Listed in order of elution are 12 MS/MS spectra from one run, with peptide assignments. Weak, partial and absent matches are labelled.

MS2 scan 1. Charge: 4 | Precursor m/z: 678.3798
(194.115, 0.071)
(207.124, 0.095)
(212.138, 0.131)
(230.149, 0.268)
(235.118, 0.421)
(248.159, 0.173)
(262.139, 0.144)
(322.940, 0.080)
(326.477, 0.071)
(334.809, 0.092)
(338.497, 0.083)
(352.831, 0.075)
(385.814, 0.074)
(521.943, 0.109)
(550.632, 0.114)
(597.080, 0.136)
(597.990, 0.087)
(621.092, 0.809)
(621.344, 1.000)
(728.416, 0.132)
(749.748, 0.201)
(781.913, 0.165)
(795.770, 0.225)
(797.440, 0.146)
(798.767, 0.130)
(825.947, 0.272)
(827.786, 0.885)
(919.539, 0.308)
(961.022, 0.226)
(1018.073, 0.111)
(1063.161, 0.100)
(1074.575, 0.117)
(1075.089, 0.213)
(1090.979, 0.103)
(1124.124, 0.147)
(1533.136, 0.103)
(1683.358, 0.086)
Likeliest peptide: TKPHVNIGTIGHVDHGKTTLTAAITK (very likely)
Fragment annotation: {"b2-H2O": 212.138, "b2": 230.149, "y2": 248.159, "y16(3+)": 550.632, "b17(3+)": 597.990, "y24(4+)": 621.092, "y24(4+) 13C": 621.344, "y22(3+)": 749.748, "y24(3+)": 827.786, "y9": 919.539, "y19(2+)": 961.022, "y21(2+)": 1074.575, "y22(2+)": 1124.124}

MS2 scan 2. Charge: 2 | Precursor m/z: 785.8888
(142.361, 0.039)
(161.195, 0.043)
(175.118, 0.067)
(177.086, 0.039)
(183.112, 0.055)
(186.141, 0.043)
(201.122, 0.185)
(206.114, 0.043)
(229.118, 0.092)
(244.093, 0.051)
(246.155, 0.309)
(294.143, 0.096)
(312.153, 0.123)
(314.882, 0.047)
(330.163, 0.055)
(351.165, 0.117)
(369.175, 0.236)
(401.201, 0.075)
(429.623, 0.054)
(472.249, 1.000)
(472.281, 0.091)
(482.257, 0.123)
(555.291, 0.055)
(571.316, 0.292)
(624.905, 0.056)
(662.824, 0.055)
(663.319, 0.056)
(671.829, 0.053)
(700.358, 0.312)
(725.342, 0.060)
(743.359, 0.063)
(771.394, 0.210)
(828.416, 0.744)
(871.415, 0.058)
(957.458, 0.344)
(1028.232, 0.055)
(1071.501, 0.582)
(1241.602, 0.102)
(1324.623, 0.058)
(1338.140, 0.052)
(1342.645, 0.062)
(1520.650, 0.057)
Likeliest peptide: EVTGLNEGAEVPEAR (near certain)
Fragment annotation: {"y1": 175.118, "a2": 201.122, "b2": 229.118, "int(NE)": 244.093, "y2": 246.155, "b3-H2O": 312.153, "b3": 330.163, "b4-H2O": 369.175, "y4": 472.249, "b5-H2O": 482.257, "y5": 571.316, "y13-H2O(2+)": 662.824, "y13-NH3(2+)": 663.319, "y13(2+)": 671.829, "y6": 700.358, "b7-H2O": 725.342, "b7": 743.359, "y7": 771.394, "y8": 828.416, "b9": 871.415, "y9": 957.458, "y10": 1071.501, "y12": 1241.602, "y13": 1342.645}

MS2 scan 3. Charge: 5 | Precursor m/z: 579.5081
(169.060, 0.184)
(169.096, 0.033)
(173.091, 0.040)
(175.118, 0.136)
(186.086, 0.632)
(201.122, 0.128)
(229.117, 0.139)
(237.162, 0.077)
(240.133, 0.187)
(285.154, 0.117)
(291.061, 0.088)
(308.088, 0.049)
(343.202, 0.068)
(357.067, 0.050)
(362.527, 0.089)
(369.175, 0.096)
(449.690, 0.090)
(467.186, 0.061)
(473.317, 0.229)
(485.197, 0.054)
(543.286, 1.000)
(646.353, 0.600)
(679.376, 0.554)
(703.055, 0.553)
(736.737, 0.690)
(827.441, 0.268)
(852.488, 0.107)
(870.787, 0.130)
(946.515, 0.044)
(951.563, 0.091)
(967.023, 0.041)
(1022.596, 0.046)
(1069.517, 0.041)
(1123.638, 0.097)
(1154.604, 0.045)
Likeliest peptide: ANVEGSQTAVASVRPILDERDPDLGKR (very likely)
Fragment annotation: {"b2-NH3": 169.060, "int(TA)": 173.091, "y1": 175.118, "b2": 186.086, "int(VE-CO)": 201.122, "int(VE)": 229.117, "y4(2+)": 237.162, "b3": 285.154, "y6(2+)": 343.202, "y9(3+)": 362.527, "y4": 473.317, "y9(2+)": 543.286, "y17(3+)": 646.353, "y18(3+)": 679.376, "y19(3+)": 703.055, "y20(3+)": 736.737, "y23(3+)": 827.441}

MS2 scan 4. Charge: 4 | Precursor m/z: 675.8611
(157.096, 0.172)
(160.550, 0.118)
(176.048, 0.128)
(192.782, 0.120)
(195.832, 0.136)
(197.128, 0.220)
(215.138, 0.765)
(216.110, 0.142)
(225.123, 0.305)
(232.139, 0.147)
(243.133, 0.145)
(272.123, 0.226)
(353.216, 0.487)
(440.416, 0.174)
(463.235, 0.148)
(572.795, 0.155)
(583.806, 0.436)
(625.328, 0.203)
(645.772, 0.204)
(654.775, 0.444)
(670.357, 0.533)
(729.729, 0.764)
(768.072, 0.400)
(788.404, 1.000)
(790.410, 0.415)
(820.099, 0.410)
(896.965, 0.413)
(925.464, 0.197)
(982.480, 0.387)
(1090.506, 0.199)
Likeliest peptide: ELGVDPAKVNVNGGAIAIGHPIGMSGAR (very likely)
Fragment annotation: {"int(GV)": 157.096, "a2": 215.138, "b2-H2O": 225.123, "b2": 243.133, "int(GVD)": 272.123, "y9(2+)": 463.235, "y12(2+)": 583.806, "y23(3+)": 729.729, "y24(3+)": 768.072, "y8": 788.404, "y26(3+)": 820.099, "y9": 925.464, "y10": 982.480}

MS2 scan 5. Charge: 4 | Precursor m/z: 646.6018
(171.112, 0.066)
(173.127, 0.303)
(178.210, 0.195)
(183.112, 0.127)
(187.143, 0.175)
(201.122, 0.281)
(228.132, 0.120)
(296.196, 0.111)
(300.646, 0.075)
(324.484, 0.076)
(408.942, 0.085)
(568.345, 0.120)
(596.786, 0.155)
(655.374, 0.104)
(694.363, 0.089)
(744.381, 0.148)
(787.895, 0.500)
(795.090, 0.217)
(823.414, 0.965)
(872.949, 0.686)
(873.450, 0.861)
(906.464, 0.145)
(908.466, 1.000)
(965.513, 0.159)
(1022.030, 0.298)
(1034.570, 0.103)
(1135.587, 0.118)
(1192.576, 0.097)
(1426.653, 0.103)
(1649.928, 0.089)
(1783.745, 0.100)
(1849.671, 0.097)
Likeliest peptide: VTLGGLNLAVASTSQHKAEAFEAIR (very likely)
Fragment annotation: {"int(LG)": 171.112, "a2": 173.127, "b2-H2O": 183.112, "b2": 201.122, "int(LN)": 228.132, "b3-H2O": 296.196, "b7": 655.374, "y13(2+)": 744.381, "y14(2+)": 787.895, "y23(3+)": 795.090, "y15(2+)": 823.414, "y16(2+)": 872.949, "y16(2+) 13C": 873.450, "y8": 906.464, "y17(2+)": 908.466, "y19(2+)": 1022.030, "y22(2+)": 1135.587}

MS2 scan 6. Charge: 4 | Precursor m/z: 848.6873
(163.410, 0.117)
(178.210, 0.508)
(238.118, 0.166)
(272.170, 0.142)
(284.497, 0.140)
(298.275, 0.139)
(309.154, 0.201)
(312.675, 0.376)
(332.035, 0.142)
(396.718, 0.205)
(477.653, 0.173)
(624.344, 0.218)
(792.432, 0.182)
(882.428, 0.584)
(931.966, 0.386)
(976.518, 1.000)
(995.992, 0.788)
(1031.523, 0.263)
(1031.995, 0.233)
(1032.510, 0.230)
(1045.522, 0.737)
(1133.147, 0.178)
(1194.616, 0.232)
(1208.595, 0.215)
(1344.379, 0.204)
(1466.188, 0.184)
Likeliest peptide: FDRIDESMVFGRAPAAVQVPASAPSPAPPSAPR (very likely)
Fragment annotation: {"y2": 272.170, "y6(2+)": 312.675, "y8(2+)": 396.718, "y6": 624.344, "y8": 792.432, "b16(2+)": 882.428, "b17(2+)": 931.966, "y10": 976.518, "b18(2+)": 995.992, "b19(2+)": 1045.522, "b23(2+)": 1208.595}

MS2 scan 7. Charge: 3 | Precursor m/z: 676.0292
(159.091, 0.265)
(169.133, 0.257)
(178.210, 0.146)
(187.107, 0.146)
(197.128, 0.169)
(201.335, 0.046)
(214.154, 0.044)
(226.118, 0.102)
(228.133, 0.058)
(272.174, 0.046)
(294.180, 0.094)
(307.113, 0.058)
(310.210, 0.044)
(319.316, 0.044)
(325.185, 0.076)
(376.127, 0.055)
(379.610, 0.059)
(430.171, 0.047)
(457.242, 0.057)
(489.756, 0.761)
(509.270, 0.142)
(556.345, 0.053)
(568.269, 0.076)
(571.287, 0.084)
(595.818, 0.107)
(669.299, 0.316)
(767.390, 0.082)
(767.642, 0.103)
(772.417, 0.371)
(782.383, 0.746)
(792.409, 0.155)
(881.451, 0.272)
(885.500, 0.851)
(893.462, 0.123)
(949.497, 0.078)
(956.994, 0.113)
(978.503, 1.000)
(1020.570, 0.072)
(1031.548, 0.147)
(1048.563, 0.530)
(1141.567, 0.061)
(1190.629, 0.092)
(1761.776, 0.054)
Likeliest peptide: KLTVNSELYPVLC[Carbamidomethyl]GSAFK (near certain)
Fragment annotation: {"int(PV-CO)": 169.133, "int(PV)": 197.128, "y2": 294.180, "int(PVL)": 310.210, "int(C[Carbamidomethyl]GSA)": 376.127, "y9(2+)": 489.756, "y5": 509.270, "b5": 556.345, "y10(2+)": 571.287, "y6": 669.299, "b7": 772.417, "y7": 782.383, "y8": 881.451, "b8": 885.500, "y9": 978.503, "a9": 1020.570, "b9": 1048.563, "y10": 1141.567}

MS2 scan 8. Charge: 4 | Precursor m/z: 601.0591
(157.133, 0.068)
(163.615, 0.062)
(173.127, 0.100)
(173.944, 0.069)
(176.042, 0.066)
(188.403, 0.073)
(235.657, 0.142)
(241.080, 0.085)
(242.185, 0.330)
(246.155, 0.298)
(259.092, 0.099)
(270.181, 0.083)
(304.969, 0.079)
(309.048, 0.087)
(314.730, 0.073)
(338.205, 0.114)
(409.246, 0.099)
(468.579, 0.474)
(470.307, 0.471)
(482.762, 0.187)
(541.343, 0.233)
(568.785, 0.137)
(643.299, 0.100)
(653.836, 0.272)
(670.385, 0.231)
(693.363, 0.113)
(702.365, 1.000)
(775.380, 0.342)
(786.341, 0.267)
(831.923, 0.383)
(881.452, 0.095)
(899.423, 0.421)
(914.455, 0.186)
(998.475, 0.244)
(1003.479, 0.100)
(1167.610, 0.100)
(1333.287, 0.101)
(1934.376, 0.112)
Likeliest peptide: ALDEHGYIVPGLGDAGDRIFGTK (very likely)
Fragment annotation: {"a2": 157.133, "y14(3+)": 468.579, "y9(2+)": 482.762, "y11(2+)": 568.785, "y13(2+)": 653.836, "y14-H2O(2+)": 693.363, "y14(2+)": 702.365, "b7": 786.341, "y17-NH3(2+)": 881.452, "b8": 899.423}

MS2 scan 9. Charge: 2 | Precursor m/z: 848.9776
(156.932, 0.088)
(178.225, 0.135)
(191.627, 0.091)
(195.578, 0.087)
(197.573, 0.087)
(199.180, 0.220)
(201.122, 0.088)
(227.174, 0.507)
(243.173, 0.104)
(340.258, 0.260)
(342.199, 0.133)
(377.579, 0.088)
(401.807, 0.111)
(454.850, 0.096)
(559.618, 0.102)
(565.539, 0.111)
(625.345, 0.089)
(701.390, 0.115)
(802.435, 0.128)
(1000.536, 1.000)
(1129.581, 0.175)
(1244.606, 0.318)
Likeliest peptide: LLLLDEPTTGLDVAAR (very likely)
Fragment annotation: {"a2": 199.180, "b2": 227.174, "b3": 340.258, "int(LLD)": 342.199, "y7": 701.390, "y8": 802.435, "y10": 1000.536, "y11": 1129.581, "y12": 1244.606}

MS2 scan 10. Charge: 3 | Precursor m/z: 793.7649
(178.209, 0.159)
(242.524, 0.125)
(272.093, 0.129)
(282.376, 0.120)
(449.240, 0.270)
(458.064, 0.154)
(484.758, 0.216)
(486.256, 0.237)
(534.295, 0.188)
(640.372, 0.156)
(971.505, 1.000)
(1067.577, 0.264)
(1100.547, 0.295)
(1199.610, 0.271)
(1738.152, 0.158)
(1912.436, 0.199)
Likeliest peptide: QLAANAGSLAAVIVEPVVQGAGGMR (toss-up)
Fragment annotation: {"y10(2+)": 486.256, "y10": 971.505, "b12": 1067.577, "y11": 1100.547, "y12": 1199.610}

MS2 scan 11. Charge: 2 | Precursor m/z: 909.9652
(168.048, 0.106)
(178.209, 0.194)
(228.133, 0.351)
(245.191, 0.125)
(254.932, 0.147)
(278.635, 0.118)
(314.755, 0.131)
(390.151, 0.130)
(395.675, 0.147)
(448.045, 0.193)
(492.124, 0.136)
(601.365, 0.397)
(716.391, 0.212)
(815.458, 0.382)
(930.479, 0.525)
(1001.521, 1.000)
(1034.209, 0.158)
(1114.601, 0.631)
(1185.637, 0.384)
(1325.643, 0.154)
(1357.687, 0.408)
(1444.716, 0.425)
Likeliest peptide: AGVFSGDALADVDALLER (near certain)
Fragment annotation: {"b3": 228.133, "y5": 601.365, "y6": 716.391, "y7": 815.458, "y8": 930.479, "y9": 1001.521, "y10": 1114.601, "y11": 1185.637, "y13": 1357.687, "y14": 1444.716}

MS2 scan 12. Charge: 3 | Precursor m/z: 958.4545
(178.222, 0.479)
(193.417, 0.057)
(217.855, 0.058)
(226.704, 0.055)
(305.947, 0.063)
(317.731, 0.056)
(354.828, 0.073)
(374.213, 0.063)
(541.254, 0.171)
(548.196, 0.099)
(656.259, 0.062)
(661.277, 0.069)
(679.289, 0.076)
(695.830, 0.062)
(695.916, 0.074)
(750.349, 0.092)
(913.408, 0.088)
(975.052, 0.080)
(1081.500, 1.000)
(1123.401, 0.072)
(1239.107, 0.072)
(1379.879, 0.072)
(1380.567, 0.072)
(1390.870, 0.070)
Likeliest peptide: DAESYLGEDITDAVITVPAYFNDAQR (toss-up)
Fragment annotation: {"y3": 374.213, "y9(2+)": 541.254, "b5-H2O": 548.196, "b6-H2O": 661.277, "b6": 679.289, "y6": 750.349, "y7": 913.408, "y9": 1081.500, "b13": 1380.567}

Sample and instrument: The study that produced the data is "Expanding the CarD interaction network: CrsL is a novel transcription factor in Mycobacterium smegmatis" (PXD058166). Taxonomy: Mycolicibacterium smegmatis. Recorded for this sample: material: cells; genotype: CarD-FLAG; treatment: anhydrotetracycline induction; dose: 1 ng/mL anhydrotetracycline; time: stationary phase (24 h); medium: Middlebrook 7H9 with 0.2% glycerol and 0.05% Tween 80; extract: anti-FLAG immunoprecipitation eluate. Proteins were subjected to digestion with trypsin. Mass spectrometer: Orbitrap Fusion Lumos. Fragmentation method: HCD.